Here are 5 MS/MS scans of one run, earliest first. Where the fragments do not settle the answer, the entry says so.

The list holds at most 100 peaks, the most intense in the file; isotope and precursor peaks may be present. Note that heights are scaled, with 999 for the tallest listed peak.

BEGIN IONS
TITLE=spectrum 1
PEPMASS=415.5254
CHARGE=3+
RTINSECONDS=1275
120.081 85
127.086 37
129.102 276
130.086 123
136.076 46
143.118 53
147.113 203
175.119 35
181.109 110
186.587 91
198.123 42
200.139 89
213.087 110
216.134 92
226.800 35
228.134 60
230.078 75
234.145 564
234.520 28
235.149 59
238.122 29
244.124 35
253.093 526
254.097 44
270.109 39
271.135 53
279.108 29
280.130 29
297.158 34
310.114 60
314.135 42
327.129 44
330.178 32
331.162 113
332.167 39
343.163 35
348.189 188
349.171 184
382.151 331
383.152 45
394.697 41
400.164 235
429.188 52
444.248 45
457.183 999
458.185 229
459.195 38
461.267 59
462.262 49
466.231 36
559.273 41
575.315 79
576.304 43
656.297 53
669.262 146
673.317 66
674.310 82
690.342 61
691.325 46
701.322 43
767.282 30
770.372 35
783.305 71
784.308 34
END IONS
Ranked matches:
  HDFGPDNLN(deam)SK, good, 85%
  HDFGPDN(deam)LNSK, speculative, 5%
Localization is not certain.
Fragment matches, assuming the first: 457.18 -> b4, 234.15 -> y2, 253.09 -> b2, 382.15 -> b3-H2O, 129.10 -> y1-H2O, 400.16 -> b3, 458.19 -> internal DNLN(deam), 147.11 -> y1, 349.17 -> y3, 669.26 -> b6, 130.09 -> y1-NH3, 331.16 -> y3-H2O, 213.09 -> internal PD, 216.13 -> y2-H2O, 200.14 -> internal NL-CO, 120.08 -> imm F, 230.08 -> internal DN, 783.31 -> b7, 673.32 -> y6-H2O, 228.13 -> internal NL, 235.15 -> y2 13C, 429.19 -> a4, 691.33 -> y6, 383.15 -> b3-H2O 13C, 444.25 -> y4-H2O, 327.13 -> internal PDN, 254.10 -> b2 13C, 576.30 -> y5, 559.27 -> y5-NH3, 394.70 -> y7++, 270.11 -> internal GPD, 332.17 -> y3-H2O 13C, 770.37 -> y7-H2O, 343.16 -> internal DNL, 784.31 -> b7 13C

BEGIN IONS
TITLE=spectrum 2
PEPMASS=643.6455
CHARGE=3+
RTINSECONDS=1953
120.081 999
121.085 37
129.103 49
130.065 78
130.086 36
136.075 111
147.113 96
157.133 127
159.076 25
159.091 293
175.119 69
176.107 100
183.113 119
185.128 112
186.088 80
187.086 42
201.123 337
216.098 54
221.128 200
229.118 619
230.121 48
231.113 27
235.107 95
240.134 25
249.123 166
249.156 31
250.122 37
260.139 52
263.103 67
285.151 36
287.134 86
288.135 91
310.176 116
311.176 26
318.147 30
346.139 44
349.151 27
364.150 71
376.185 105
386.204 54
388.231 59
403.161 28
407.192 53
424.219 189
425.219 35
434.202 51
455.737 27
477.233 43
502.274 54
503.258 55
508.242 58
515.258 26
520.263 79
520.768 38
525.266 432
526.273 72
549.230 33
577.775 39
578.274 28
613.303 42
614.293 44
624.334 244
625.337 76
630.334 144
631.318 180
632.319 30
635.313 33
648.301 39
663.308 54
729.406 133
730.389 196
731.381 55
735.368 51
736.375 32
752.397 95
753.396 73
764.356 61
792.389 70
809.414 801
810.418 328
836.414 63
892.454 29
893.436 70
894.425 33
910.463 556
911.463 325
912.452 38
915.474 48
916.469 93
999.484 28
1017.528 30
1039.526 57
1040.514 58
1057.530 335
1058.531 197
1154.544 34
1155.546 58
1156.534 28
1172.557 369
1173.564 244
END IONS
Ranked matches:
  LAANQDNANTWVQN(deam)NVR, fair, 70%
  LAANQDNANTWVQ(deam)NNVR, speculative, 10%
Localization is not certain.
Fragment matches, assuming the first: 159.09 -> imm W, 730.39 -> y6, 631.32 -> y5, 157.13 -> a2, 185.13 -> b2, 916.47 -> y7, 175.12 -> y1, 388.23 -> y3, 503.26 -> y4, 614.29 -> y5-NH3, 613.30 -> b6, 894.43 -> b9-H2O, 632.32 -> y5 13C, 1017.53 -> y8

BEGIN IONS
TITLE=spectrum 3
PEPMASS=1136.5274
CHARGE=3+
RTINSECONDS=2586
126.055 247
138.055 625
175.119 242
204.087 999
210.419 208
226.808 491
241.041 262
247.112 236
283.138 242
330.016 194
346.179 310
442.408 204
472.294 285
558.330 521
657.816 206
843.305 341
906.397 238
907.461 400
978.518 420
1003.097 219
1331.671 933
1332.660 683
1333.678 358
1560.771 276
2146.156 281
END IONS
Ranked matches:
  M(ox)VVSETGWPSNGDENEVGATPANAAAYN(deam)GNLVR, good, 85%
Fragment matches: 1331.67 -> y13, 558.33 -> y5, 978.52 -> y9, 907.46 -> y8, 346.18 -> b3, 1560.77 -> y16, 175.12 -> y1, 283.14 -> internal PAN, 906.40 -> b8, 247.11 -> b2, 657.82 -> y13-NH3++

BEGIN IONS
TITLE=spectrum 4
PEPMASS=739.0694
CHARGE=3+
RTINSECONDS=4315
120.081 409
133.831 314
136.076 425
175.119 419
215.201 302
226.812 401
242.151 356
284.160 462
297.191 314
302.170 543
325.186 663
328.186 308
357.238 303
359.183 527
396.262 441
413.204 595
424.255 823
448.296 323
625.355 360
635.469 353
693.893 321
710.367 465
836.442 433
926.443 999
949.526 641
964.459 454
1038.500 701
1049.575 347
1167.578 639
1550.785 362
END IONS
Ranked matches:
  VGPAVPSIDLVLQSESVFW(ox)R, speculative, 35%
Fragment matches: 926.44 -> y7, 424.26 -> b5, 325.19 -> b4, 949.53 -> b10, 1167.58 -> y9, 413.20 -> internal PSID, 359.18 -> y2-H2O, 710.37 -> y5, 284.16 -> internal VPS, 396.26 -> a5, 836.44 -> b9, 175.12 -> y1, 120.08 -> imm F, 625.36 -> internal PSIDLV, 297.19 -> a4, 328.19 -> internal DLV

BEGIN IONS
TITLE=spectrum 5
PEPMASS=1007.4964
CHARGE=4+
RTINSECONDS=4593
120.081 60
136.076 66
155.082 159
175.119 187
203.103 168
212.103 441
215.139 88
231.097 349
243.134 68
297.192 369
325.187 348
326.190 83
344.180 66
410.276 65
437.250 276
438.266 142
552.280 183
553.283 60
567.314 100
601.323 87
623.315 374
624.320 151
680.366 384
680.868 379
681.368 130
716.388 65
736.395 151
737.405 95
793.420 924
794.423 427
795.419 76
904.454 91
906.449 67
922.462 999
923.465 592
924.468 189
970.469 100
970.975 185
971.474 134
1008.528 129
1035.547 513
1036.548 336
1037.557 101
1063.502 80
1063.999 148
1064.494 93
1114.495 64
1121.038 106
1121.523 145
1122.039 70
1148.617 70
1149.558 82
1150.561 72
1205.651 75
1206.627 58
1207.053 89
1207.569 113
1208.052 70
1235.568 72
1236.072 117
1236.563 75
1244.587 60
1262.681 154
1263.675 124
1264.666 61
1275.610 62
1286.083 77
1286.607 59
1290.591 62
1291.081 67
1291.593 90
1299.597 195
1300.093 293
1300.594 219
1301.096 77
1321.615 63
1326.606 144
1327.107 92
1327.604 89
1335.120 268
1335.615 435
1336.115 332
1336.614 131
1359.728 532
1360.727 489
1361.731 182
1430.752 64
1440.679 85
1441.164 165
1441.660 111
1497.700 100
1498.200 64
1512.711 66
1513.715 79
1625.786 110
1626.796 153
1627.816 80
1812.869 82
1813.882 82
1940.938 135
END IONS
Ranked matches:
  TEITGVLYHEMTHIWQWN(deam)GNGQAPGGLIEGIADYVR, tentative, 45%
  TEITGVLYHEMTHIWQWNGNGQAPGGLIEGIADYVR selected as M+1, speculative, 20%
  TEITGVLYHEMTHIWQWNGN(deam)GQAPGGLIEGIADYVR, speculative, 20%
A deamidated peptide is hard to tell from a heavier isotope of the unmodified one.
Fragment matches, assuming the first: 922.46 -> y8, 793.42 -> y7, 923.47 -> y8 13C, 1359.73 -> y13, 1035.55 -> y9, 1360.73 -> y13 13C, 212.10 -> internal PGG, 794.42 -> y7 13C, 680.37 -> y13++, 680.87 -> y13++ 13C, 623.32 -> y5, 231.10 -> b2, 325.19 -> internal PGGL, 1036.55 -> y9 13C, 437.25 -> y3, 924.47 -> y8 13C2, 175.12 -> y1, 970.98 -> b16++ 13C, 552.28 -> y4, 1361.73 -> y13 13C2, 203.10 -> a2, 155.08 -> internal PG, 1262.68 -> y12, 1626.80 -> b14 13C, 624.32 -> y5 13C, 736.40 -> y6, 1064.00 -> b17++ 13C, 971.47 -> b16++ 13C2, 681.37 -> y13++ 13C2, 1263.68 -> y12 13C, 1625.79 -> b14, 1121.04 -> b18++, 1037.56 -> y9 13C2, 567.31 -> internal PGGLIE, 970.47 -> b16++, 1064.49 -> b17++ 13C2, 904.45 -> y8-H2O, 215.14 -> internal IT, 601.32 -> b6, 326.19 -> internal PGGL 13C, 1149.56 -> b19++, 1063.50 -> b17++, 1513.72 -> b13 13C, 1205.65 -> y11, 1148.62 -> y10, 243.13 -> internal EI, 906.45 -> b15++, 344.18 -> b3, 136.08 -> imm Y, 1512.71 -> b13, 1430.75 -> y14, 1290.59 -> b22-NH3++, 553.28 -> y4 13C

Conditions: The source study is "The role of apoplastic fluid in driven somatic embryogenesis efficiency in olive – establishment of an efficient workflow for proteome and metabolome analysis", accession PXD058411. The sample is from Olea europaea subsp. europaea. The study develops a workflow to analyse proteins and metabolites secreted by olive embryogenic cultures into their liquid conditioned medium, to explore factors affecting somatic embryogenesis competence. Secreted proteins were concentrated by lyophilization, precipitated, and identified by LC-MS/MS, while metabolites were profiled by NMR against fresh control medium. The sample: strain: cultivar Galega vulgar, embryogenic line; material: conditioned culture medium (secretome). Digested with trypsin. Instrument for these spectra: Orbitrap Exploris 240.